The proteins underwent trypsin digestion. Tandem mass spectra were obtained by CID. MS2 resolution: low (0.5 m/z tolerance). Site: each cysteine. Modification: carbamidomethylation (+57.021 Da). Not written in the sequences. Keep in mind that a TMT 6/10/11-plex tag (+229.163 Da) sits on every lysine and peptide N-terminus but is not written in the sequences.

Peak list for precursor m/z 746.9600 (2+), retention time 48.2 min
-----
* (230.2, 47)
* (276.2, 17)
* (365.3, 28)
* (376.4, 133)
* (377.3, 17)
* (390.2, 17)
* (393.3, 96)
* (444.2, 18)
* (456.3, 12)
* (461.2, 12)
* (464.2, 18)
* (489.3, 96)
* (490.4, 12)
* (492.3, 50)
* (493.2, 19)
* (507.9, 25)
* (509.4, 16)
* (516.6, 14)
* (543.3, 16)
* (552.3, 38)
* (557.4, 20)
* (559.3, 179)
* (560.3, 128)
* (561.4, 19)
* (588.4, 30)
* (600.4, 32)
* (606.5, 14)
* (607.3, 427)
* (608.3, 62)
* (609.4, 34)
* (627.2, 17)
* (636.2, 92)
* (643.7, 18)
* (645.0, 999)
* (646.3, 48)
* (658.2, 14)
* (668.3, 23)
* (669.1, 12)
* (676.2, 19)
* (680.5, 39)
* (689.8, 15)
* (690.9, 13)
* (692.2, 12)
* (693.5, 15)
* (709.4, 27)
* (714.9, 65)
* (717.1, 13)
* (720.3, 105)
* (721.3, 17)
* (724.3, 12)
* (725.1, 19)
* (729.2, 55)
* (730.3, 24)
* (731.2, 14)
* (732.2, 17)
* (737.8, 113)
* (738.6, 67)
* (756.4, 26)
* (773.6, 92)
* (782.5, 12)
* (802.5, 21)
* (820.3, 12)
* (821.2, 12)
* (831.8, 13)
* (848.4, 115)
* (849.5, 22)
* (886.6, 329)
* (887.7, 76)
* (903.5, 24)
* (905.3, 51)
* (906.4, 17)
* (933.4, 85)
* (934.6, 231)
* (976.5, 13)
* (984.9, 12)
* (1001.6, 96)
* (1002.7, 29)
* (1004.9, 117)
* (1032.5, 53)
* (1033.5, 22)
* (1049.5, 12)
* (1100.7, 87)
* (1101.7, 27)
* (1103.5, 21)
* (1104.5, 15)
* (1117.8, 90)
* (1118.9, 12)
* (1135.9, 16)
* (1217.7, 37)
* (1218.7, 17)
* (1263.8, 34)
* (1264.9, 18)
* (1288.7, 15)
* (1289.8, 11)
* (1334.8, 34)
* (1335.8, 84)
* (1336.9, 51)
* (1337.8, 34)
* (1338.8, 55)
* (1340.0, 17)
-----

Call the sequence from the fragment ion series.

Converting the precursor at m/z 746.9600 (2+) to neutral mass gives 1491.905 Da.

y series (read from the C-terminus; start 19.018, water plus a proton):
y1 376.4: +357.4 = K(+229.16)
y2 489.3: +112.9 = L/I
y3 588.4: +99.1 = V
y5 773.6: +185.2 = possibly A + N, or G + Q
y6 886.6: +113.0 = L/I
y7 1001.6: +115.0 = D
y8 1100.7: +99.1 = V
Gap between the last y ion and the whole peptide (MH+): 392.2 = Y with the terminal +229.16

b ladder, read from the N-terminal end, beginning with a proton (1.007):
b1 393.3: +392.3 = Y with the terminal +229.16
b2 492.3: +99.0 = V
b3 607.3: +115.0 = D
b4 720.3: +113.0 = L/I
b5 848.4: +128.1 = Q
b? 1117.8: +269.4 = possibly L/I + R
Step from the last b ion to MH+ less water: 357.1 = K(+229.16)

Across the two ladders, b 848.4 to the complement of y 588.4: 57.1 = G

Match: YVDLQGVIK, calculated mass 1491.907 Da. Note that the steps do not separate L from I.

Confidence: confident
Interpreted peaks: 365.3 = a1, 376.4 = y1, 377.3 = y1 13C, 393.3 = b1, 489.3 = y2, 490.4 = y2 13C, 492.3 = b2, 493.2 = b2 13C, 588.4 = y3, 607.3 = b3, 608.3 = b3 13C, 720.3 = b4, 721.3 = b4 13C, 737.8 = precursor-H2O++, 756.4 = y5-NH3, 773.6 = y5, 848.4 = b5, 849.5 = b5 13C, 886.6 = y6, 887.7 = y6 13C, 1001.6 = y7, 1002.7 = y7 13C, 1100.7 = y8, 1101.7 = y8 13C, 1117.8 = b8, 1118.9 = b8 13C